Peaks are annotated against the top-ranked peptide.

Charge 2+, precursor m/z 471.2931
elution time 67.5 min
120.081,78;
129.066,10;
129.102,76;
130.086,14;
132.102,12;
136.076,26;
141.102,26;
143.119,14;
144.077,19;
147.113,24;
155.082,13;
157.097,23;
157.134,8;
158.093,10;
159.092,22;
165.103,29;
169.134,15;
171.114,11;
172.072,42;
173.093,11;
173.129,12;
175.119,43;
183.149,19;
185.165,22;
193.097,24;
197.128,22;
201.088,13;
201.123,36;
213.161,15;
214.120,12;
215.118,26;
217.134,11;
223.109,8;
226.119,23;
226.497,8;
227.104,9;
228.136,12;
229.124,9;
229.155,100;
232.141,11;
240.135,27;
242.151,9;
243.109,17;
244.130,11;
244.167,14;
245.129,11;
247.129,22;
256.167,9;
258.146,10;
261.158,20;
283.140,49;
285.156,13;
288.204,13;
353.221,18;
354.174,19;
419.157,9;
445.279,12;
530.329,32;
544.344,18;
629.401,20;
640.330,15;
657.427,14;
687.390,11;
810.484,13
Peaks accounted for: y1-H2O (129.102), y1-NH3 (130.086), a1 (144.077), y1 (147.113), b1 (172.072), y2-NH3 (244.130), y2 (261.158), b2 (285.156), y4 (445.279), y5 (544.344), y6 (657.427)
Top candidate: (carb)-QLIVAINK [40%]
Precursor neutral mass: 940.572 Da

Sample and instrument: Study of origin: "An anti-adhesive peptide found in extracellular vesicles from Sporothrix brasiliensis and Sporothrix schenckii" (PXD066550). Source organism: Sporothrix sp. EVs lyophilized, bead-lysed in 8 M urea, reduced (DTT), alkylated (iodoacetamide), trypsin-digested, stage-tip desalted; nanoLC C18 90-min gradient on Orbitrap Exploris 480, DDA with HCD. Cleavage enzyme: trypsin. Mass spectrometer: Orbitrap Exploris 480. Fragmentation method: HCD.